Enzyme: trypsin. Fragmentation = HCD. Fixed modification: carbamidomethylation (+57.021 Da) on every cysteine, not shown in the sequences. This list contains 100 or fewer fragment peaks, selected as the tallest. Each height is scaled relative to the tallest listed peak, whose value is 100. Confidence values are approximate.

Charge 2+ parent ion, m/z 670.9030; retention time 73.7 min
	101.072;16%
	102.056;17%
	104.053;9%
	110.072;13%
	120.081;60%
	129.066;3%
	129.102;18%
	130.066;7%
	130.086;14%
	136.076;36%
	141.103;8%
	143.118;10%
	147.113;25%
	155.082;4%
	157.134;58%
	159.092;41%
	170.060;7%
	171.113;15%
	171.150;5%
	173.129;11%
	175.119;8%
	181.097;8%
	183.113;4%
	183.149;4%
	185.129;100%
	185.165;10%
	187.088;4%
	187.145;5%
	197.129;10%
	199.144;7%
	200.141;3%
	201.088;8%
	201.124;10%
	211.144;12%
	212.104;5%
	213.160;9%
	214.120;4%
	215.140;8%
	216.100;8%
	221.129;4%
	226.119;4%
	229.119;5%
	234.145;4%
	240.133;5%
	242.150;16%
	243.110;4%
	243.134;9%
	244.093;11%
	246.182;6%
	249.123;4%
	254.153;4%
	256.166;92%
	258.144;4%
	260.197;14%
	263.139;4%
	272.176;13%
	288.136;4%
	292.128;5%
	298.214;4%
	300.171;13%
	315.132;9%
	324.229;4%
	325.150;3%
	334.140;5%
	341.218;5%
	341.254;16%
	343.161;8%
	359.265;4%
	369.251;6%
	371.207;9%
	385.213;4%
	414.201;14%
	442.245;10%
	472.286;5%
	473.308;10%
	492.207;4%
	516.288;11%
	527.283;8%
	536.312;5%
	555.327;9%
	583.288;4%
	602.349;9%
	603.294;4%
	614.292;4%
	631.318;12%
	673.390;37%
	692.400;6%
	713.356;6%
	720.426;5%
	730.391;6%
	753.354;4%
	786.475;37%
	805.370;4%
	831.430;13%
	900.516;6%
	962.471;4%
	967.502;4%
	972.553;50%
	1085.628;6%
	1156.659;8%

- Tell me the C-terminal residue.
  That is lysine (K).

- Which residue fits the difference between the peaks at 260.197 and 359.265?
  Peak-to-peak difference 99.068; matches valine (V), residue mass 99.068.

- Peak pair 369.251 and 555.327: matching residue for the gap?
  Subtraction gives 186.076, which matches the residue mass of tryptophan (W) (186.079).

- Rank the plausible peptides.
  LAAIWLAENVLK (very high)

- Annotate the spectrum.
  b2 = 185.129; b3 = 256.166; a2 = 157.134; y8 = 972.553; immonium W = 159.092; y7 = 786.475; y6 = 673.390; y1 = 147.113; y1-H2O = 129.102; immonium E = 102.056; y3-H2O = 341.254; int(AENV) = 414.201; y2 = 260.197; y1-NH3 = 130.086; int(IW) = 300.171; int(IW-CO) = 272.176; int(EN) = 244.093; y4 = 473.308; int(VL-CO) = 185.165; int(AAIW) = 442.245; y5 = 602.349; int(AEN) = 315.132; int(VL) = 213.160; b5 = 555.327; int(AIW) = 371.207; int(EN-CO) = 216.100; int(ENV) = 343.161; int(AE) = 201.088; b4 = 369.251; y9 = 1085.628; y3 = 359.265; int(NV) = 214.120; int(ENV-H2O) = 325.150